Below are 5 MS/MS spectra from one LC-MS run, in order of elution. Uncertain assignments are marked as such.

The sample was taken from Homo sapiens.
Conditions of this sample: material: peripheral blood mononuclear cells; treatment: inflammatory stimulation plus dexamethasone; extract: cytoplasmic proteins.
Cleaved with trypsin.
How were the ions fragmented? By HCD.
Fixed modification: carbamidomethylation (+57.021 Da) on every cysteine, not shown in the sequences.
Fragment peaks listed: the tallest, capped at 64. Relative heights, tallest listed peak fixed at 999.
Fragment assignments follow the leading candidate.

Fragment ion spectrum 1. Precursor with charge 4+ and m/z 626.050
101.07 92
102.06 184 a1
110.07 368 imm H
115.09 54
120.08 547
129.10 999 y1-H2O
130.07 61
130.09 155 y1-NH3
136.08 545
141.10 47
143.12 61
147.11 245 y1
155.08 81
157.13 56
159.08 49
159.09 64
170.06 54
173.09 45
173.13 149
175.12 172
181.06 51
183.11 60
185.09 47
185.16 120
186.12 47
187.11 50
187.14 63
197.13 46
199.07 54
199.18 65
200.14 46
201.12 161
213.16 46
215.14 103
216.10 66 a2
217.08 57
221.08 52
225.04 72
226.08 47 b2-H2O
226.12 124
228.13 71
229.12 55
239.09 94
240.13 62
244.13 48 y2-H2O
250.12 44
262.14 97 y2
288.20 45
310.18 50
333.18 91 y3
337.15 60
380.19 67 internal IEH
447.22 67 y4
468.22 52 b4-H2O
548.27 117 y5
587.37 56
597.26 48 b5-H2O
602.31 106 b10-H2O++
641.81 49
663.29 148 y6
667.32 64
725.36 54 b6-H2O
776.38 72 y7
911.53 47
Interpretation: ENKNEKVIEHIM(ox)EDLDTNADK - good, 90%
Calculated monoisotopic mass: 2500.1751 Da | Protein: Protein S100-A9 (S100A9, P06702)

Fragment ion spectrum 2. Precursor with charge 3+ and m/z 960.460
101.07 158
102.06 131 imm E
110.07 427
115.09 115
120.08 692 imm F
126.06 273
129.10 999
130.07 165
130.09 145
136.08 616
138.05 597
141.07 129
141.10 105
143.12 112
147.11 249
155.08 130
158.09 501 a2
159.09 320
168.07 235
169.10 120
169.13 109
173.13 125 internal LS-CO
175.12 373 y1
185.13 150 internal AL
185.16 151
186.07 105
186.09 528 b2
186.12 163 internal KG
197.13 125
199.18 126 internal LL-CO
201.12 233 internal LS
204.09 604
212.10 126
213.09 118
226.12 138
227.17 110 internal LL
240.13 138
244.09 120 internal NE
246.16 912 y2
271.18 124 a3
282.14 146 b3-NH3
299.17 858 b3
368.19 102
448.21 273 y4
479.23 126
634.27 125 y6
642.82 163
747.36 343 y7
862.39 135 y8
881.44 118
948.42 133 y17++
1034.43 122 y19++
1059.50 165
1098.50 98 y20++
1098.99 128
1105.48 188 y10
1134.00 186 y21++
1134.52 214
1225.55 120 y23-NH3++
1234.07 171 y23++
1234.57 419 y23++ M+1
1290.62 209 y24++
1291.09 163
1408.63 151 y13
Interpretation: NALLSLAKGDRSEDFGVNEDLADSDAR with an M+1 precursor - good, 90%
Calculated monoisotopic mass: 2877.3741 Da | Protein: Annexin A1 (ANXA1, P04083)

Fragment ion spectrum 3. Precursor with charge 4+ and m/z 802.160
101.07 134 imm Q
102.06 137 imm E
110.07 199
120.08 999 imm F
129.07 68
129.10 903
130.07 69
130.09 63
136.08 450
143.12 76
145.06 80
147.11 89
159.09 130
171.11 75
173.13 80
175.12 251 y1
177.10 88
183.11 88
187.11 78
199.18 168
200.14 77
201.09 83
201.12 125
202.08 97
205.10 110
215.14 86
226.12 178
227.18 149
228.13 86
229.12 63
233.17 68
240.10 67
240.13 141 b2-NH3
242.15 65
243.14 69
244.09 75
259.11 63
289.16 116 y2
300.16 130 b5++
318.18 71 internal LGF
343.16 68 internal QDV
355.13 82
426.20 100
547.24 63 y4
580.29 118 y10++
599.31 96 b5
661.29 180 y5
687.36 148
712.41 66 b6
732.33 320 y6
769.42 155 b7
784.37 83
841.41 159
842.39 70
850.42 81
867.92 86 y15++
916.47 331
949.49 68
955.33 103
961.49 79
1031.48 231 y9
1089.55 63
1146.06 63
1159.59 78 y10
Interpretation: KQQDVLGFLEANKIGFEEKDIAANEENR - good, 90%
Calculated monoisotopic mass: 3204.6051 Da | Protein: Adapter SH3BGRL (SH3BGRL, O75368)

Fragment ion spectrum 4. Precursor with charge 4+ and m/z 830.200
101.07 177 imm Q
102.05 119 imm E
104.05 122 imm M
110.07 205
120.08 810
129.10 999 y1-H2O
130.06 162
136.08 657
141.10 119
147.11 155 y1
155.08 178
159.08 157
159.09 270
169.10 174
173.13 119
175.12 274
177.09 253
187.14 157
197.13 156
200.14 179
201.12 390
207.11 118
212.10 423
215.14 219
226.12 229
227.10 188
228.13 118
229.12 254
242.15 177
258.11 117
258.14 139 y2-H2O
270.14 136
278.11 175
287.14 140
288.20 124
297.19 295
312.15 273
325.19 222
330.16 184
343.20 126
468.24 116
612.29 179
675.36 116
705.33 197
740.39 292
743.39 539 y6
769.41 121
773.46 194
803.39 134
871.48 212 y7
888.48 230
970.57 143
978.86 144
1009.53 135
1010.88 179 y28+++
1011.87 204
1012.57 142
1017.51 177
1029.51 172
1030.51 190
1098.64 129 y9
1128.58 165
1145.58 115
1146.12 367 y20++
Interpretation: (carb)-MIPGGLSEAKPATPEIQEIVDKVKPQLEEK - tentative, 60%; alternatively something unlisted - tentative, 40%

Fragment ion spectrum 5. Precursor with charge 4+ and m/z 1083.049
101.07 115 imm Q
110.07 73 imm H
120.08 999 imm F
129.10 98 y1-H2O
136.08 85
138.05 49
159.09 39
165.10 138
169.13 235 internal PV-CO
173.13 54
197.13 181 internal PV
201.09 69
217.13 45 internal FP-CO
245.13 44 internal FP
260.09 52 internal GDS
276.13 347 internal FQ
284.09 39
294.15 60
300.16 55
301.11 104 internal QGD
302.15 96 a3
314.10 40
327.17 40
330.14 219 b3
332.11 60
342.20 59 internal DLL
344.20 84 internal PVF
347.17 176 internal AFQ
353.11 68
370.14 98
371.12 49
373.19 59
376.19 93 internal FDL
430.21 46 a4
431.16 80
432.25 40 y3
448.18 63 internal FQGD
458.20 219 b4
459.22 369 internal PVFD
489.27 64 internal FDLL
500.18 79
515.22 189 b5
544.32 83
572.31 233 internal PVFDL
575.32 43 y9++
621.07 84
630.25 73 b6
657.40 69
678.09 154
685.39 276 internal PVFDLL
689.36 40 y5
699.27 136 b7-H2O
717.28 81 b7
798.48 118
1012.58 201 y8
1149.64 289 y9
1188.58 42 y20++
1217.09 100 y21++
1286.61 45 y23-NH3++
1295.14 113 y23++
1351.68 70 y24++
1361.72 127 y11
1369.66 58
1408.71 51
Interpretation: (pyro)-QAFQGDSIPVFDLLILGVGPDGHTCSLFPDHPLLQEREK - good, 90%
Calculated monoisotopic mass: 4328.1576 Da | Protein: 6-phosphogluconolactonase (PGLS, O95336)